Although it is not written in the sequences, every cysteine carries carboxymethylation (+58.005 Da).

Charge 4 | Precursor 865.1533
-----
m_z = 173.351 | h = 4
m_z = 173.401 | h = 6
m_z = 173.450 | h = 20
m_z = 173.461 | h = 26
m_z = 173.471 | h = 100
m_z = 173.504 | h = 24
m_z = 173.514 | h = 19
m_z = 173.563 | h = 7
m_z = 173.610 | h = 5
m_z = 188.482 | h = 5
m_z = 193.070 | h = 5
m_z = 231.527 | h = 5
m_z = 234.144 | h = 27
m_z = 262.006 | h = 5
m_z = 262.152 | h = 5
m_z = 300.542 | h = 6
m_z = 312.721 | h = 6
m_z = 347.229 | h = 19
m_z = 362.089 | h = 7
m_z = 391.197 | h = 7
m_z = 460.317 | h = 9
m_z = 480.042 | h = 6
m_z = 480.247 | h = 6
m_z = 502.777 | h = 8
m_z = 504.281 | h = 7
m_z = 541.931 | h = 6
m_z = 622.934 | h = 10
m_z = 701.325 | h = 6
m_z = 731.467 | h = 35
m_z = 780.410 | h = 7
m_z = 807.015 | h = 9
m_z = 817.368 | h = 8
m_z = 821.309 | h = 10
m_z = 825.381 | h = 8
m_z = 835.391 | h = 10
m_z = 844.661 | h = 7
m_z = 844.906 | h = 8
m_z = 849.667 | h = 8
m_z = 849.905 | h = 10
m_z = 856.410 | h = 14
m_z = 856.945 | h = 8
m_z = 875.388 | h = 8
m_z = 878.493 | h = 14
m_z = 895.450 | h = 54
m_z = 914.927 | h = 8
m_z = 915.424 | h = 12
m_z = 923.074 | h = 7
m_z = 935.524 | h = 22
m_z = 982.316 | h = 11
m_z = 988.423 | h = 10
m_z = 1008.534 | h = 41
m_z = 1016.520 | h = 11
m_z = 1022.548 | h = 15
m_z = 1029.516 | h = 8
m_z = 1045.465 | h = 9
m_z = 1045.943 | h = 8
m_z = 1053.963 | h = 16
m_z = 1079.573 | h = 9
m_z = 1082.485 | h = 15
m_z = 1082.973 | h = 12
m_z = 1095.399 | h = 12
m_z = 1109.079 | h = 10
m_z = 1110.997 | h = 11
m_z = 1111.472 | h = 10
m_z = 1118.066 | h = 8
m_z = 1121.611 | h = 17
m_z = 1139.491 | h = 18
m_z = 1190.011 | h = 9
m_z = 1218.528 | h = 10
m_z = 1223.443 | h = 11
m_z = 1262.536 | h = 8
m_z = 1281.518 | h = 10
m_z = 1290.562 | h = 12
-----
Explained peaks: 234.144 y2+, 347.229 y3+, 460.317 y4+, 502.777 y10-H2O++, 731.467 y7+, 821.309 b7+, 878.493 y8+, 895.450 y19++, 935.524 y9+, 982.316 b8+, 988.423 b17-H2O++, 1022.548 y10+, 1045.465 b18-NH3++, 1053.963 b18++, 1079.573 y11+, 1082.485 b19++, 1095.399 b9+, 1109.079 y23-H2O++, 1110.997 b20++, 1118.066 y23++, 1139.491 b21++, 1190.011 b22++, 1218.528 b23++, 1223.443 b10+, 1290.562 b25++
First choice: KEAESCDCLQGFQLTHSLGGGTGSGM(+15.99)GTLLISK (confident, 99%)
Mods: oxidation on M26
Molecular formula: C143H233N39O54S3
Monoisotopic mass: 3456.5847 Da
Mass error: -0.2 ppm
Intensity explained: 41%
Backbone bonds with an ion: 17 of 32
Precursor neutral mass: 3456.584 Da
Residues whose order the peaks leave open: K1-D7, G11-L14, T15-L18, G27-L29, S32-K33

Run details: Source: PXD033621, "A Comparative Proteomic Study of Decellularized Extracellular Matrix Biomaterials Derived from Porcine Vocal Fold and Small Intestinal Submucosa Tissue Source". The specimen is from Sus scrofa. The study compares the proteomes of decellularized extracellular matrix (dECM) biomaterials from two porcine tissue sources. Native vocal fold tissue, vocal fold dECM, and a commercial small intestinal submucosa dECM were each analysed in six runs. Experimental condition: material: vocal fold; treatment: decellularized. Proteins were cut into peptides with trypsin. Instrument for these spectra: Orbitrap Fusion.